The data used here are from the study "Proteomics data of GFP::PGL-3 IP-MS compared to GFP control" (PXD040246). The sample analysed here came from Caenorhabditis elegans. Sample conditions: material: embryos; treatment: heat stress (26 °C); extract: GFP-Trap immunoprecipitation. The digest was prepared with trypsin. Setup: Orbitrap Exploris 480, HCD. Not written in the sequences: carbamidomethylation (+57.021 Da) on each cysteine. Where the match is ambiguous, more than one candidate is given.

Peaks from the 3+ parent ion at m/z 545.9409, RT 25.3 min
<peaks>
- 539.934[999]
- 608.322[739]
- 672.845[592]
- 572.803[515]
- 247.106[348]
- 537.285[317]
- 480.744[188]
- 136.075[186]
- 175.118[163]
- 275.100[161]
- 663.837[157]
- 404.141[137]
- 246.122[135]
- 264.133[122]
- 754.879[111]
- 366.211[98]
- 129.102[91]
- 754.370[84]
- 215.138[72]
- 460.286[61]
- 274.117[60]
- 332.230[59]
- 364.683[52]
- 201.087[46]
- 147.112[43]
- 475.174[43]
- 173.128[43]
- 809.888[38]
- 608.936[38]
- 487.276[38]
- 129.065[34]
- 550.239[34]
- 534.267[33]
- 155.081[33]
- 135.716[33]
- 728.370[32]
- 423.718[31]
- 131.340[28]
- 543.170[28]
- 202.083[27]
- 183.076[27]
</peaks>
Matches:
  QYEAALNDRDATLR (almost certain, 99%)
Molecular formula: C68H110N22O25 | Calculated monoisotopic mass: 1634.8012 Da | Precursor mass error: -0.2 ppm | Order taken from the database: R9-D10, A11-L13
Identified fragments:
immonium Y	136.075
y1+	175.118
internal EA-H2O	183.076
internal EA	201.087
internal TL	215.138
a2+	264.133
b2-H2O+	274.117
b2-NH3+	275.100
y6++	366.211
b3-NH3+	404.141
y7++	423.718
y4+	460.286
b4-NH3+	475.174
y8++	480.744
y9++	537.285
p-H2O+++	539.934
y10++	572.803
y11++	608.322
y12-H2O++	663.837
y12++	672.845
y13++	754.370